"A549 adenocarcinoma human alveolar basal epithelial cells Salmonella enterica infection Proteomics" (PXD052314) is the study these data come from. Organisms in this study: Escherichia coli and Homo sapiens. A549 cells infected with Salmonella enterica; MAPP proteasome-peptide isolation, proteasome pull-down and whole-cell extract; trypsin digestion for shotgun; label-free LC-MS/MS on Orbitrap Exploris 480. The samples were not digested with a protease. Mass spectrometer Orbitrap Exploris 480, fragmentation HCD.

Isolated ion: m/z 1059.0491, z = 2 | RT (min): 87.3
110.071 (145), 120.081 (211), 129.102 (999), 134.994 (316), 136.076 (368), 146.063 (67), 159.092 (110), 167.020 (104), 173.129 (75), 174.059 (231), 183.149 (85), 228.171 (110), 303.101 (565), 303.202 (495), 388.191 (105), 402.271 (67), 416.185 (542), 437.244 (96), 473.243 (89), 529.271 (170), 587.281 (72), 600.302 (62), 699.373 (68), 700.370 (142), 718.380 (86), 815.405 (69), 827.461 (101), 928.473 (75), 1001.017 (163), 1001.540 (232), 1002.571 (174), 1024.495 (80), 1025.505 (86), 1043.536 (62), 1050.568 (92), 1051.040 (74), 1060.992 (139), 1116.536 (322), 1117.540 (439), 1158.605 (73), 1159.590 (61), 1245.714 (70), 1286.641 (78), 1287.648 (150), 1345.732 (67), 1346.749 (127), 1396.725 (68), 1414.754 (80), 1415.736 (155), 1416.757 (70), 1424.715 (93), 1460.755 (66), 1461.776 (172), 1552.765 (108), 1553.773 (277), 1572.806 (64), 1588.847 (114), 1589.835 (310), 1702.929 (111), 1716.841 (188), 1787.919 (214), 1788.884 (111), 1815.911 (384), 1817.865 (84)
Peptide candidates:
1. [Acetyl]-MELIQDTSRPPLEYVKGV (0.99)
PTMs: acetylation on the N-terminus; Calculated monoisotopic mass: 2116.0874 Da; Precursor mass error: -1.8 ppm; Matched intensity: 35%; Bond coverage: 8 of 17; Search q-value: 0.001; Order taken from the database: Q5-R9, P10-E13, K16-V18
Annotation:
ion	m/z
y3 +KGV	303.20
y4 +V	402.27
y14	1588.85
b1 +[Acetyl]-M	174.06
b2 +E	303.10
b3 +L	416.19
b4 +I	529.27
b9	1116.54
b13	1552.77
a1	146.06
a3	388.19
internal PPLEY	600.30
internal PPLEYV	699.37
immonium Y	136.08
b9 13C	1117.54